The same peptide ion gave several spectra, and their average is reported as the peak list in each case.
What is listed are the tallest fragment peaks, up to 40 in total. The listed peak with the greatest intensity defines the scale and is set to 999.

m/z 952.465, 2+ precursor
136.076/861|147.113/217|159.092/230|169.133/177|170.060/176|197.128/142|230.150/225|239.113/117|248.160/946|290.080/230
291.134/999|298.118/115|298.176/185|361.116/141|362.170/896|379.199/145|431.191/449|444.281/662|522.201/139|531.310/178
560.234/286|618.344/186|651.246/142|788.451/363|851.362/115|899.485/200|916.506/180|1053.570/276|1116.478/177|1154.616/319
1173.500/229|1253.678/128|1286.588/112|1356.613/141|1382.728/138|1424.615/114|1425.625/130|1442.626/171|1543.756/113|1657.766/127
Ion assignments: 136.08 -> imm(Y) | 147.11 -> y_1 | 169.13 -> internal-PV-CO | 197.13 -> internal-PV | 230.15 -> y_2-H2O | 239.11 -> internal-TH | 248.16 -> y_2 | 290.08 -> internal-C(+57.02)E | 291.13 -> b_2 | 298.18 -> internal-PVT | 361.12 -> internal-AC(+57.02)E | 362.17 -> b_3 | 444.28 -> y_4 | 522.20 -> b_4 | 531.31 -> y_5 | 618.34 -> y_6 | 651.25 -> b_5 | 788.45 -> y_8 | 851.36 -> b_7 | 899.49 -> y_9-NH3 | 916.51 -> y_9 | 1053.57 -> y_10 | 1116.48 -> b_9 | 1154.62 -> y_11 | 1173.50 -> b_10 | 1253.68 -> y_12 | 1286.59 -> b_11 | 1382.73 -> y_13 | 1442.63 -> b_13-H2O
Shortlist: {"V(+27.99)YAC(+57.02)EVTHQGLSSPVTK": "high"}
Modified residues: formylation on V1 and carbamidomethylation on C4; Formula: C82H130N22O28S; Calculated mass: 1902.9146 Da; Share of listed intensity explained: 81%; Bonds covered: 14 of 16

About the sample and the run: The peptide ions were fragmented by HCD.